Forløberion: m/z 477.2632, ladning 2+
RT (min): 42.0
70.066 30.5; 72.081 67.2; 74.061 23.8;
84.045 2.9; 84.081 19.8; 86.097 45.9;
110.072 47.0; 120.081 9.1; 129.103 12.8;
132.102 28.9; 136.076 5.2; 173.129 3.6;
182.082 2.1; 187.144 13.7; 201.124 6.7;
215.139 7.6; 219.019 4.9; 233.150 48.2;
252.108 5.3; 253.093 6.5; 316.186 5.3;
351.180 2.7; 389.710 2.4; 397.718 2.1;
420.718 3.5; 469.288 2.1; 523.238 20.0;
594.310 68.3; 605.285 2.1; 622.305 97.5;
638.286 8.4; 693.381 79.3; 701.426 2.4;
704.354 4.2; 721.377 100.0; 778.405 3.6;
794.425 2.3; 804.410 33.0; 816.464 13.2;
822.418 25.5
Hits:
  HDRNVVTI, 99%
Formula: C40H68N14O13 | Calculated monoisotopic mass: 952.5090 Da | Precursor error: +3.0 ppm | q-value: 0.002 | Precursor neutral mass: 952.512 Da | Order taken from the database: R3-N4
Fragment matches:
| m/z | ion |
|---|---|
| 72.081 | Imm-V |
| 74.061 | Imm-T |
| 86.097 | Imm-L/I |
| 110.072 | Imm-H |
| 132.102 | y1 |
| 173.129 | int(VT-CO) |
| 201.124 | int(VT) |
| 215.139 | y2-H2O |
| 233.150 | y2 |
| 253.093 | b2 |
| 469.288 | int(RNVV) |
| 523.238 | b4 |
| 594.310 | a5 |
| 605.285 | b5-NH3 |
| 622.305 | b5 |
| 693.381 | a6 |
| 701.426 | y6 |
| 704.354 | b6-NH3 |
| 721.377 | b6 |
| 794.425 | a7 |
| 804.410 | b7-H2O |
| 816.464 | y7 |
| 822.418 | b7 |

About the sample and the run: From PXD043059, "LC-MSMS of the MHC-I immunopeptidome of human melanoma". Material from Homo sapiens was analysed. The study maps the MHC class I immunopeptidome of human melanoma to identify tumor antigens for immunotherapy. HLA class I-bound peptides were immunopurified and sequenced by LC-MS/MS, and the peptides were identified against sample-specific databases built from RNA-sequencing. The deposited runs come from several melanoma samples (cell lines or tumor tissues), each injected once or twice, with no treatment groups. Conditions of this sample: extract: MHC class I immunoprecipitated peptides. The peptides were measured without protease digestion. Data were collected on orbitrap.